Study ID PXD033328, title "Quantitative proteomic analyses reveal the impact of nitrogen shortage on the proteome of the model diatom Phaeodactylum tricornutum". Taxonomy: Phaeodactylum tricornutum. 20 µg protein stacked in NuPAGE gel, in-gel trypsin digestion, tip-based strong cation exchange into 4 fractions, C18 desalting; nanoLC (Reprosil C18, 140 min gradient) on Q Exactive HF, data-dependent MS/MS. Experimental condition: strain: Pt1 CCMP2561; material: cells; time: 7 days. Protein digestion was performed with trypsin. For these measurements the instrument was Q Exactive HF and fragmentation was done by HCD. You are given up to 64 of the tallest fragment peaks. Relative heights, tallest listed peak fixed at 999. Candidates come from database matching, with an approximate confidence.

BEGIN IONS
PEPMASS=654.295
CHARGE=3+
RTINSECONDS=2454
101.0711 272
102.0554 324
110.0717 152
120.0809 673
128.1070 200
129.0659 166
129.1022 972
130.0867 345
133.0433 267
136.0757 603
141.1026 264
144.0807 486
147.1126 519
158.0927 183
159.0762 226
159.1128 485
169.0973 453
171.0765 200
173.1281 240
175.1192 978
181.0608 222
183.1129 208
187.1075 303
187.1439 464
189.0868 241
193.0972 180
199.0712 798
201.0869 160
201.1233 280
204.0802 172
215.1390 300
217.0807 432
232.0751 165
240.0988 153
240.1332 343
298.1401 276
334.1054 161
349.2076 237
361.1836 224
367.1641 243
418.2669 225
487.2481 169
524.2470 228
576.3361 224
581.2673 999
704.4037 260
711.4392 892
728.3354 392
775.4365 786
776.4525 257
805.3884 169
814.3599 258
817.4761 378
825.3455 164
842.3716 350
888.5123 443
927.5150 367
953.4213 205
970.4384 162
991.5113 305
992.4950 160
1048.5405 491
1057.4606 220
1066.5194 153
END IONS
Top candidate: VTEQGEM[Oxidation]ISQNFGYADR (secure, 99%)
Matched intensity: 31% | Protein match: phosphoenolpyruvate carboxylase (ptpepc2, F1SXA2)
What each peak is: y5 at 581.2673 | y1 at 175.1192 | Imm-F at 120.0809 | Imm-Y at 136.0757 | y6 at 728.3354 | y7 at 842.3716 | Imm-E at 102.0554 | b2 at 201.1233 | Imm-Q at 101.0711 | a2 at 173.1281 | y4 at 524.2470 | y3 at 361.1836 | y9 at 1057.4606 | b2-H2O at 183.1129 | y8-NH3 at 953.4213 | y1-NH3 at 158.0927 | y7-NH3 at 825.3455 | y8 at 970.4384 | internal GEM[Oxidation] at 334.1054